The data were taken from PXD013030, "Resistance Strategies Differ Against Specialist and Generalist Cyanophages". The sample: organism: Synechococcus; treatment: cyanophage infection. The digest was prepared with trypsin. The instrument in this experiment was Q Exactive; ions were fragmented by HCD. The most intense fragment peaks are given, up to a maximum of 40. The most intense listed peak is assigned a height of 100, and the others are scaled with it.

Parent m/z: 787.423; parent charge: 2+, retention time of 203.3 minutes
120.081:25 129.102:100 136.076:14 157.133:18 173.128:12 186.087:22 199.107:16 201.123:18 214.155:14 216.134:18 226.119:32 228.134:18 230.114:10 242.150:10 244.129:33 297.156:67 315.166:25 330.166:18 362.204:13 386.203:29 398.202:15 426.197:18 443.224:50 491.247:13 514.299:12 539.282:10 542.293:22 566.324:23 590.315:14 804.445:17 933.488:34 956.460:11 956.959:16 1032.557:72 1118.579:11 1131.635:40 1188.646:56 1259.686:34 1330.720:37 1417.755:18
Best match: [+57.0215]-VSAAGVVETLVESGAK
How sure: favoured, 80%
Peaks accounted for:
- y4+, 362.20
- y5+ +E, 491.25
- y6+ +V, 590.32
- y8+ +TL, 804.45
- y9+ +E, 933.49
- y10+ +V, 1032.56
- y11+ +V, 1131.64
- y12+ +G, 1188.65
- y13+ +A, 1259.69
- y14+ +A, 1330.72
- y15+ +S, 1417.76
- b2+ +[+57.0215]-VS, 244.13
- b3+ +A, 315.17
- b4+ +A, 386.20
- b5+ +G, 443.22
- b6+ +V, 542.29
- y2-NH3+, 201.12
- b2-H2O+, 226.12
- b3-H2O+, 297.16
- a1+, 129.10
- a2+, 216.13
- a6+, 514.30
- int AGV, 228.13
- int SAA, 230.11
- int VET, 330.17